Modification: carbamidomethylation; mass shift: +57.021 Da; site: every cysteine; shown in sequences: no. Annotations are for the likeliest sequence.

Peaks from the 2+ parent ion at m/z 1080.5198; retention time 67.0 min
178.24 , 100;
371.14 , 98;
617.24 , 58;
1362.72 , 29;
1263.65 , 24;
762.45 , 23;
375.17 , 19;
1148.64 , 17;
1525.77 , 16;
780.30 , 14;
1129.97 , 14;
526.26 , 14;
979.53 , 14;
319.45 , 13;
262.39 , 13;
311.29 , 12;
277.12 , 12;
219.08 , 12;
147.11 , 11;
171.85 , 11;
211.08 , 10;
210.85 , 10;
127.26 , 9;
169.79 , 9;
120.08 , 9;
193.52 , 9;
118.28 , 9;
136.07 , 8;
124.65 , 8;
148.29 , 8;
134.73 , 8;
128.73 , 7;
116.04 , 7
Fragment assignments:
| m/z | ion |
|---|---|
| 147.11 | y1 |
| 762.45 | y6 |
| 1263.65 | y11 |
| 1362.72 | y12 |
| 1525.77 | y13 |
| 371.14 | b3 |
| 617.24 | b5-H2O |
| 780.30 | b6-H2O |
| 120.08 | imm(F) |
| 136.07 | imm(Y) |
Possible peptides:
1. [Gln->pyro-Glu]-QMQYTYVDGLTDFVQQLK | 0.90
Mods: cyclisation to pyroglutamate on the N-terminus; Formula: C98H146N22O31S; Precursor error: +0.2 ppm; Bonds covered: 6 of 17; Residues the ladder does not order: Q1-Q3, Y4-T5, D8-D12, F13-L17

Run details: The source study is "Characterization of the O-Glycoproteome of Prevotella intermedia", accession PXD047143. Sampled organism(s): Prevotella intermedia ATCC 25611 = DSM 20706. The sample: strain: ATCC 25611. The digesting enzyme was trypsin. Instrument = Orbitrap Fusion Lumos.